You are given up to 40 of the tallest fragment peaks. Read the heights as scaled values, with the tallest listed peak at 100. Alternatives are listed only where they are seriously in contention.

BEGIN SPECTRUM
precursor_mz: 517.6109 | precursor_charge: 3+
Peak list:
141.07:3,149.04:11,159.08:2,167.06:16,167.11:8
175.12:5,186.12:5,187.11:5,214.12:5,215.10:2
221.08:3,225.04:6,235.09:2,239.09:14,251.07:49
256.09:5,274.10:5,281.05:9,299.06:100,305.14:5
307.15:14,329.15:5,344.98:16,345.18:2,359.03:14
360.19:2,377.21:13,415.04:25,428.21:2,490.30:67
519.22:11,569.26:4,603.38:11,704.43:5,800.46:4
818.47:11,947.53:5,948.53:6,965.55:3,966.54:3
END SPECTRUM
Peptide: GTDVNVFNTILTTR
Est. probability: 99%
Modified residues: none
Elemental formula: C67H111N19O23
Theoretical neutral mass: 1549.8100 Da
Error: +0.5 ppm
Source protein: Annexin A1 (ANXA1, P04083)
Protein positions: 215-228
Residues the ladder does not order: G1-T2, V4-V6
Peak annotations: 141.07 is b2-H2O | 159.08 is b2 | 175.12 is y1 | 256.09 is b3-H2O | 274.10 is b3 | 329.15 is DVN internal | 360.19 is y3-NH3 | 377.21 is y3 | 428.21 is DVNV internal | 490.30 is y4 | 569.26 is b6-NH3 | 603.38 is y5 | 704.43 is y6 | 800.46 is y7-H2O | 818.47 is y7 | 947.53 is y8-H2O | 948.53 is y8-H2O 13C | 965.55 is y8 | 966.54 is y8 13C

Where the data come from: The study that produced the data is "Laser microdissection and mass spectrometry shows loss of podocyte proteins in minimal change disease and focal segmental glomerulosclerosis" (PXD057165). Derived from Homo sapiens. Experimental condition: material: kidney glomeruli (laser-microdissected, FFPE biopsy); clinical group: membranous nephropathy. Cleavage enzyme: trypsin. MS instrument: Q Exactive.